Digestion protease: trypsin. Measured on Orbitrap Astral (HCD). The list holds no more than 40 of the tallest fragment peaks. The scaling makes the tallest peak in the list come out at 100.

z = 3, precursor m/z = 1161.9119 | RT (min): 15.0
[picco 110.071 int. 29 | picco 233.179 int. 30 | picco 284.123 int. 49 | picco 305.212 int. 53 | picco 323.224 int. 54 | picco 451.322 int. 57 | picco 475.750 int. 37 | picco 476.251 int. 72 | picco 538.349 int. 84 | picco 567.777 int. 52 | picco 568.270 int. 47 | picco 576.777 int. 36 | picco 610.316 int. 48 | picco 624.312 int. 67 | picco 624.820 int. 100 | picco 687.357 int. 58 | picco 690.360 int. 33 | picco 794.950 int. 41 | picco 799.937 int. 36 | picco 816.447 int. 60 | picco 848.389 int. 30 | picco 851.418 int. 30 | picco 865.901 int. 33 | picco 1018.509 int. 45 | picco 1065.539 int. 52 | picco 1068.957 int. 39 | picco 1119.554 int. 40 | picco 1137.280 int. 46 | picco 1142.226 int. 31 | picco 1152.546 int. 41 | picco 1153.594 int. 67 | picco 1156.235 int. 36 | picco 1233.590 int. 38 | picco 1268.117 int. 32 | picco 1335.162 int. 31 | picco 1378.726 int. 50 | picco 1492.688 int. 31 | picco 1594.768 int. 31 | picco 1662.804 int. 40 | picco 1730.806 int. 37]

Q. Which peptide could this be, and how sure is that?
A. (+304.21)-SC(+57.02)EGLVDSLLYVIHTC(+57.02)VNTSDYDSK(+304.21) [0.99]

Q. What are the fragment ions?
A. y2 538.349, y4 816.447, y1 451.322, b7 1065.539, b10 1378.726, y6 1018.509, b8 1152.546, y7 1119.554, y8 1233.590, y12 1730.806, prec-NH3+++ 1156.235, y12++ 865.901, b20-H2O++ 1268.117, y10 1492.688, b5 851.418, imm(H) 110.071

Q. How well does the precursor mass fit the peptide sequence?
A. The calculated m/z equals 1161.9138; accordingly, the error equals -1.6 ppm.

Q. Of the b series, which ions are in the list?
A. b5, b7, b8 and b10.

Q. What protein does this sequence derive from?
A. Plakophilin-4 (PKP4, Q99569), residues 713 to 737.

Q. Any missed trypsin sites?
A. Missed cleavages: none.